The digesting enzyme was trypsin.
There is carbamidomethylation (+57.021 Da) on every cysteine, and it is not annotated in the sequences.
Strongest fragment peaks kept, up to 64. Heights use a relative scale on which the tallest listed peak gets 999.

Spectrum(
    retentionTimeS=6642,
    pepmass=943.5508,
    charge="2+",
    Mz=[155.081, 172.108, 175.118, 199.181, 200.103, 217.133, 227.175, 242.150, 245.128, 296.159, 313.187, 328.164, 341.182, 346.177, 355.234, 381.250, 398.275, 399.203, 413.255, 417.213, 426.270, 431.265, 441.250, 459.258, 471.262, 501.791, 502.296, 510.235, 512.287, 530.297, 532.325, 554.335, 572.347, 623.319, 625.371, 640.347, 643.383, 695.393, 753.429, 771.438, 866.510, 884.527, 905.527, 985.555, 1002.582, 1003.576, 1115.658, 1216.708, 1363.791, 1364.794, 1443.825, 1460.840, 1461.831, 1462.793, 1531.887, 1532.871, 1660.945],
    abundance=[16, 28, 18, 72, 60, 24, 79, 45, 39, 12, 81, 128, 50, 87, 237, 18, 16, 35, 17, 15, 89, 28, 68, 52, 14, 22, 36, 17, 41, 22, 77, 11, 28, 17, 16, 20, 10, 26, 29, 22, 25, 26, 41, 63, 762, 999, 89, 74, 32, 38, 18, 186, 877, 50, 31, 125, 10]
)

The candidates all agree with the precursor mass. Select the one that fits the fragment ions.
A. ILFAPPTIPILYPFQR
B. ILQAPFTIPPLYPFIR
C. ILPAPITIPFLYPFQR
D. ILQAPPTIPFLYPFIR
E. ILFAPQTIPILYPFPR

B, namely ILQAPFTIPPLYPFIR.

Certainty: 99%
Interpreted peaks:
1002.582: y8
355.234: b3
1460.840: y12
328.164: int(PFT-H2O)
426.270: b4
1115.658: y9
346.177: int(PFT)
313.187: int(LQA)
227.175: b2
532.325: y4
1216.708: y10
199.181: a2
985.555: y8-NH3
459.258: int(PFTI)
905.527: y7
1364.794: y11 isotope
1363.791: y11
1531.887: y13
753.429: b7-H2O
695.393: y5
884.527: b8
866.510: b8-H2O
501.791: y8^2+
771.438: b7
1443.825: y12-NH3
175.118: y1
398.275: a4
417.213: int(APFT)
471.262: int(PPLY)